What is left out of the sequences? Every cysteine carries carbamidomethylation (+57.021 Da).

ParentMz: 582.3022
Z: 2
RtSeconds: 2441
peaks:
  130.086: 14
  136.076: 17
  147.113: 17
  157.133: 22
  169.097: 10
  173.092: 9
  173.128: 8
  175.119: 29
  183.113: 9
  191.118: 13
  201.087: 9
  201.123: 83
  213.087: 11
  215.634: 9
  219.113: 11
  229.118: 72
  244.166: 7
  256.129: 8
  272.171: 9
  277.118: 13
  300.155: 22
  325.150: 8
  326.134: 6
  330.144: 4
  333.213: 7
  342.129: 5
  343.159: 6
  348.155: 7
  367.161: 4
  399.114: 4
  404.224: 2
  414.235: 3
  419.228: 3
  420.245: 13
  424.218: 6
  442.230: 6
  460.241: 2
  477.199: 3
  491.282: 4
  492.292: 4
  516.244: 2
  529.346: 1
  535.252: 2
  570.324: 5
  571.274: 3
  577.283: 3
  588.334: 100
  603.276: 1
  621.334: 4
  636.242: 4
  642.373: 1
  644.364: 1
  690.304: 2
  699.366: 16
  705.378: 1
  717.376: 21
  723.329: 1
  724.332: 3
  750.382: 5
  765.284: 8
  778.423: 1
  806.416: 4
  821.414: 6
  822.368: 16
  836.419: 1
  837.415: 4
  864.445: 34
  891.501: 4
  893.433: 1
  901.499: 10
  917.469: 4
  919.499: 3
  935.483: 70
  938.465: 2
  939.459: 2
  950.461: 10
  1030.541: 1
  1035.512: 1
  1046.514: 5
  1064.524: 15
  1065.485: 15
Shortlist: {"VEAFEPASSVK": 0.99}
Modifications: none | Share of listed intensity explained: 67% | Cleavages seen: 9 of 10 | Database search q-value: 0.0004 | Measured neutral mass: 1162.590 Da
Fragment matches: y1 (147.113) | y3 (333.213) | y4 (420.245) | y5 (491.282) | y6 (588.334) | y7 (717.376) | y8 (864.445) | y9 (935.483) | y10 (1064.524) | b2 (229.118) | b3 (300.155) | y1-NH3 (130.086) | y6-H2O (570.324) | y7-H2O (699.366) | y9-H2O (917.469) | y10-H2O (1046.514) | a2 (201.123) | int PA (169.097) | int EA-CO (173.092) | int AF-CO (191.118) | int EA (201.087) | int AF (219.113) | int PAS (256.129) | int FE (277.118) | int EAF-H2O (330.144) | int PASS (343.159) | int EAF (348.155) | int PASSV (442.230) | int EAFE (477.199)

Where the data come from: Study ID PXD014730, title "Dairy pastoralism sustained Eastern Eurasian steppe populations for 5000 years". Sample details: organism: Homo sapiens (ancient); material: dental calculus; extract: demineralized, SP3 protein extraction. Proteins were proteolysed with trypsin. Instrument = Q Exactive.